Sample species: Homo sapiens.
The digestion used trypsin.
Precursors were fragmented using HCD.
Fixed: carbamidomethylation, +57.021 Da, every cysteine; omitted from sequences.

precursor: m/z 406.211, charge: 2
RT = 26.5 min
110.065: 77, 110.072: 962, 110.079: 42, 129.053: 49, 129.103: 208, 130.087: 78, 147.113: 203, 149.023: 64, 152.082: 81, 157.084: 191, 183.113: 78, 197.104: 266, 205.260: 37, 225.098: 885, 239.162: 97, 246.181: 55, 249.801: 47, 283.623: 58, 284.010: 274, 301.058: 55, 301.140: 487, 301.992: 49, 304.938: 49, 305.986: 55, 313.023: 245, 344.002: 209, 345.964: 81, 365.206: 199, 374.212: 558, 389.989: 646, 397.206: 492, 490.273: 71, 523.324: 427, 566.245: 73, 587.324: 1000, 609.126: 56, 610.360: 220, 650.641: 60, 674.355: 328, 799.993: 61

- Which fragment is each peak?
  147.11 y1 +K, 246.18 y2 +V, 490.27 y4 +PM(ox), 587.32 y5 +P, 674.36 y6 +S, 225.10 b2 +HS, 566.25 b5 +PPM(ox), 283.62 b5^2, 129.10 y1-H2O, 130.09 y1-NH3, 523.32 y5-CH4SO, 610.36 y6-CH4SO, 197.10 a2, 374.21 prec-CH4SO^2, 397.21 prec-H2O^2, 110.07 immonium H

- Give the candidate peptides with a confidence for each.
  HSPPM(ox)VK 0.99

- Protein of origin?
  Phosphoribosyl pyrophosphate synthase-associated protein 1 (PRPSAP1, Q14558), residues 214 to 220.

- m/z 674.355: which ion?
  The peak at m/z 674.355 comes from y6, that is, the last 6 residues (SPPMVK), charge 1+.

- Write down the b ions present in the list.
  b2 and b5.